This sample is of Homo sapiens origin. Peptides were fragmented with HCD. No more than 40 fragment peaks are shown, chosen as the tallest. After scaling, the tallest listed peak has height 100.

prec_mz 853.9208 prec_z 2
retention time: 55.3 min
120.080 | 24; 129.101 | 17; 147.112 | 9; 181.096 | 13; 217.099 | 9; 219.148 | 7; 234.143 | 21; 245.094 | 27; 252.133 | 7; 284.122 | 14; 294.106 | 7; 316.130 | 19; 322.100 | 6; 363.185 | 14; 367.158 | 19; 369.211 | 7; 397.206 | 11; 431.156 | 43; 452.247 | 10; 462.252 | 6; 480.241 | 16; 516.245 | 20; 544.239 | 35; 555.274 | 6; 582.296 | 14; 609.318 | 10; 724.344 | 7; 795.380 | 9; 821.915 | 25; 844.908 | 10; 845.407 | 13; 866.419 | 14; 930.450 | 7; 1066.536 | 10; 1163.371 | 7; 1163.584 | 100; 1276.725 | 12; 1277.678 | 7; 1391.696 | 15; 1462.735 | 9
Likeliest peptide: M[Oxidation]PADLPSLAADFVESK (secure)
Modifications: oxidation on M1 | Molecular formula: C75H119N17O26S | Matched intensity: 90% | From protein: Albumin (ALB, P02768) | Protein positions: 322-337 | Organism: Homo sapiens | Measured neutral mass: 1705.827 Da | Stretches of unproven order: M1-P2, S7-L8
Peak assignments: imm(F) = 120.080, y1-18 = 129.101, y1 = 147.112, b2-64 = 181.096, a2 = 217.099, y2 = 234.143, b2 = 245.094, b3-64 = 252.133, int. PAD = 284.122, b3 = 316.130, y3 = 363.185, b4-64 = 367.158, int. PSLA = 369.211, int. PADL = 397.206, b4 = 431.156, y4 = 462.252, b5-64 = 480.241, a5 = 516.245, b5 = 544.239, int. PSLAAD = 555.274, y11^2 = 582.296, y5 = 609.318, y6 = 724.344, y7 = 795.380, p-64^2 = 821.915, p-18^2 = 844.908, p-17^2 = 845.407, y8 = 866.419, y10 = 1066.536, y11 = 1163.584, y13 = 1391.696, y14 = 1462.735